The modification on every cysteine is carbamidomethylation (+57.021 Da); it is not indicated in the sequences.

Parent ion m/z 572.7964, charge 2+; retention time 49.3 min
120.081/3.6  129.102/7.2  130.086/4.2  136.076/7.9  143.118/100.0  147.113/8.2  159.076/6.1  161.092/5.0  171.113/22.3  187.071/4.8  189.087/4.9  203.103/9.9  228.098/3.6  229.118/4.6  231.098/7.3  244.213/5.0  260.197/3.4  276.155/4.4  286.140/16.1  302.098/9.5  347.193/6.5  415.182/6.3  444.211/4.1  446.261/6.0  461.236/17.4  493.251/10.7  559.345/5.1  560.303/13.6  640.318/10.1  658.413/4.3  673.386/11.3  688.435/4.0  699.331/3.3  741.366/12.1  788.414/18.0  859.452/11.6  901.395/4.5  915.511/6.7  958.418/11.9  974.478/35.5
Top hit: GIDADLVNAEK
Estimated probability: 0.99
Theoretical neutral mass: 1143.5772 Da
Precursor mass error: +0.9 ppm
Protein's organism: Entamoeba histolytica
Precursor neutral mass: 1143.578 Da
Order not shown by the fragments: G1-I2
Peak labels: y1 147.11, y2 276.16, y3 347.19, y4 461.24, y5 560.30, y6 673.39, y7 788.41, y8 859.45, y9 974.48, b2 171.11, b3 286.14, y1-18 129.10, y1-17 130.09, y4-17 444.21, a2 143.12, int. DA-28 159.08, int. DA 187.07, int. ID 229.12, int. DAD 302.10, int. IDAD 415.18
Another precursor seems to contribute: TEEQVIGELK [z=2] - b2 231.10, y2 260.20, y4 446.26, y5 559.35, y6 658.41, y8 915.51

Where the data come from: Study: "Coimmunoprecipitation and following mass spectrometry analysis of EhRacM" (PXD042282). The sample material stems from Entamoeba histolytica HM-1:IMSS. Experimental condition: strain: HM-1:IMSS; material: trophozoites; genotype: empty vector (pEhEx-HA mock); treatment: DSP crosslinking; medium: BIS medium; extract: anti-HA co-immunoprecipitation eluate. The digesting enzyme was trypsin. Instrument = Orbitrap Fusion Lumos.